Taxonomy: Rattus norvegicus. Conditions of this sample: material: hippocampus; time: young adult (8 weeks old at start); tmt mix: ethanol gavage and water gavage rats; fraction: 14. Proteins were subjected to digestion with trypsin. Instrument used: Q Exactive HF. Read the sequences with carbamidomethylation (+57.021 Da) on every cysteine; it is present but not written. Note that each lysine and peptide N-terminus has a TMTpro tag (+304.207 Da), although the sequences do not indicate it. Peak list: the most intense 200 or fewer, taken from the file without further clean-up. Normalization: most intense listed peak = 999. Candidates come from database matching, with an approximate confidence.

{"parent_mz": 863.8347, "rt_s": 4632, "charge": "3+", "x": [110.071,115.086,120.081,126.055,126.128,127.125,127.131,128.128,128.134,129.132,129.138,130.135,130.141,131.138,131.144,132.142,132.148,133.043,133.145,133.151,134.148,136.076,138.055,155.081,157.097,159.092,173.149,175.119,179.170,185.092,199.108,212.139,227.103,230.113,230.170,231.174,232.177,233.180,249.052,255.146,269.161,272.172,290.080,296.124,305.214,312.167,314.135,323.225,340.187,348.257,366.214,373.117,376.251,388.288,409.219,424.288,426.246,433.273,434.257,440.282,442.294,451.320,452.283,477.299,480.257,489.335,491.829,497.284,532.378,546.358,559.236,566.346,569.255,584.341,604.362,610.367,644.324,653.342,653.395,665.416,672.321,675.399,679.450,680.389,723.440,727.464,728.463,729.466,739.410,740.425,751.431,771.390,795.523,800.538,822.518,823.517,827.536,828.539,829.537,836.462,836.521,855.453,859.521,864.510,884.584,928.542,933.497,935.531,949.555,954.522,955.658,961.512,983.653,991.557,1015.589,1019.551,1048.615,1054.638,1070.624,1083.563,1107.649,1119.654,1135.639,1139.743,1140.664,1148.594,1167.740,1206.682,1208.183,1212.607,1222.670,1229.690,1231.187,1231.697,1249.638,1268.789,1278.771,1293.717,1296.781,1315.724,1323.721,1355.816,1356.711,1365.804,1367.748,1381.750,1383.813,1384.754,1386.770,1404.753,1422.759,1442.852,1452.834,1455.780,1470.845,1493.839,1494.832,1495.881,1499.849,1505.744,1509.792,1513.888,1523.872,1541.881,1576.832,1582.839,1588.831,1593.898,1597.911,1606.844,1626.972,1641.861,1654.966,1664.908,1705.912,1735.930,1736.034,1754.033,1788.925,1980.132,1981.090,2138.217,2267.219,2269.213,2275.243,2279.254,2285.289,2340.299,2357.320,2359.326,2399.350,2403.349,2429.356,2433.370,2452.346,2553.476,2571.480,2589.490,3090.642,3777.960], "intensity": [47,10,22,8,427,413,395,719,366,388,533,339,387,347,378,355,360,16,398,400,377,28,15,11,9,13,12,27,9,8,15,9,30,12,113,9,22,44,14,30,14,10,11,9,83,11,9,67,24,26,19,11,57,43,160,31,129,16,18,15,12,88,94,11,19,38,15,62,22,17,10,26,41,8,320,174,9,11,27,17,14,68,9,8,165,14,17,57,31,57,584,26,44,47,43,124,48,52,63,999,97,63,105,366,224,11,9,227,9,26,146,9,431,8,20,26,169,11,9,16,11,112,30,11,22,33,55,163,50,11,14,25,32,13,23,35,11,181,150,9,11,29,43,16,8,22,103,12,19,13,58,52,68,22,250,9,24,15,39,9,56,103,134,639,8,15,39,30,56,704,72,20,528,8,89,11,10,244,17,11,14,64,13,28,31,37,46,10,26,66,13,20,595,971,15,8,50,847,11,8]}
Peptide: FKVPSESSALVPELAPGPR
Confidence: high, 99%
Mods: only the fixed ones
Calculated mass: 2588.4823 Da
Error: -0.0 ppm
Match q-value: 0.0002
Assignments:
y1 175.12
y2 272.17
y4 426.25
y5 497.28
y6 610.37
y7 739.41
y8 836.46
y9 935.53
y10 1048.62
y11 1119.65
y12 1206.68
y13 1293.72
y14 1422.76
y15 1509.79
y16 1606.84
y17 1705.91
y18 2138.22
b1 452.28
b2 884.58
b3 983.65
b5 1167.74
b6 1296.78
b7 1383.81
b8 1470.85
b9 1541.88
b10 1654.97
b11 1754.03
b13 1980.13
b18++ 1208.18
y2-NH3 255.15
y3-NH3 312.17
y4-NH3 409.22
y5-NH3 480.26
y14-H2O 1404.75
y16-H2O 1588.83
b6-H2O 1278.77
b7-H2O 1365.80
b8-H2O 1452.83
b9-H2O 1523.87
b11-H2O 1736.03
a1 424.29
a3 955.66
a5 1139.74
a6 1268.79
a7 1355.82
a8 1442.85
a9 1513.89
a10 1626.97
prec 2589.49
PG internal 155.08
PS-CO internal 157.10
PS internal 185.09
PE-CO internal 199.11
PE internal 227.10
PSE-H2O internal 296.12
PSE internal 314.14
PEL internal 340.19
KV internal 532.38
PSESSA internal 559.24
imm F 120.08
intact tag 305.21
reporter ion 126.13
reporter ion 127.13
reporter ion 127.13
reporter ion 128.13
reporter ion 128.13
reporter ion 129.13
reporter ion 129.14
reporter ion 130.14
reporter ion 130.14
reporter ion 131.14
reporter ion 131.14
reporter ion 132.14
reporter ion 132.15
reporter ion 133.15
reporter ion 133.15
reporter ion 134.15